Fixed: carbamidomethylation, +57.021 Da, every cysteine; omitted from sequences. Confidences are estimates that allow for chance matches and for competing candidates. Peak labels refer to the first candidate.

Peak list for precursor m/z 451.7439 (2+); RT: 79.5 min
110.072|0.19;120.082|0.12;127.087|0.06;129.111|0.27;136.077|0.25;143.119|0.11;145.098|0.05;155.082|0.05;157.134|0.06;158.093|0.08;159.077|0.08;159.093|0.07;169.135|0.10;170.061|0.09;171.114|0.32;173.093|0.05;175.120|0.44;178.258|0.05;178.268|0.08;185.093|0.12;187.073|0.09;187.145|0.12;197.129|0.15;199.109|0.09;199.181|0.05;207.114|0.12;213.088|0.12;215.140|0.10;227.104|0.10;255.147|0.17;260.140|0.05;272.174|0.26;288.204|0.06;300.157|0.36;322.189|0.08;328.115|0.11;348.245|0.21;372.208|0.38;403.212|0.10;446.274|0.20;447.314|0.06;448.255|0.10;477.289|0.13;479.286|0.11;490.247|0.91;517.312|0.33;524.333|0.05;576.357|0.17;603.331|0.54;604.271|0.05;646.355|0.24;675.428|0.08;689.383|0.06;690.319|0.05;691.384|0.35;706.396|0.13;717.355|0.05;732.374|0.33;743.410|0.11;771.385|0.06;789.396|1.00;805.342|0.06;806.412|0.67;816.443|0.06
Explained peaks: 789.40 = y7; 490.25 = y4; 603.33 = y5; 175.12 = y1; 300.16 = b3; 732.37 = y6; 171.11 = b2; 272.17 = y2; 255.15 = y2-NH3; 143.12 = a2; 403.21 = y3; 187.07 = internal GE; 159.08 = internal GE-CO; 158.09 = y1-NH3; 771.39 = y7-H2O
First choice: LGEISMPR 0.99
PTMs: none; Share of listed intensity explained: 43%; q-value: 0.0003; Taxon: Rhizobium etli; Observed mass: 901.473 Da; Stretches of unproven order: none

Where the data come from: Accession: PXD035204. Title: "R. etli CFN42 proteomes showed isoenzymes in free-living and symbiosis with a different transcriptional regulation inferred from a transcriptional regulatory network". The sample is from Rhizobium etli CFN 42. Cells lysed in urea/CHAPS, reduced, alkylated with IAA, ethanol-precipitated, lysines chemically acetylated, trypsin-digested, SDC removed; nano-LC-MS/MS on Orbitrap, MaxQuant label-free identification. Conditions of this sample: strain: CFN42; material: bacteroids from root nodules; setting: symbiosis with Phaseolus vulgaris; time: 18 days post-inoculation. Protein digestion was performed with trypsin. Instrument used: LTQ. Fragmentation used: HCD.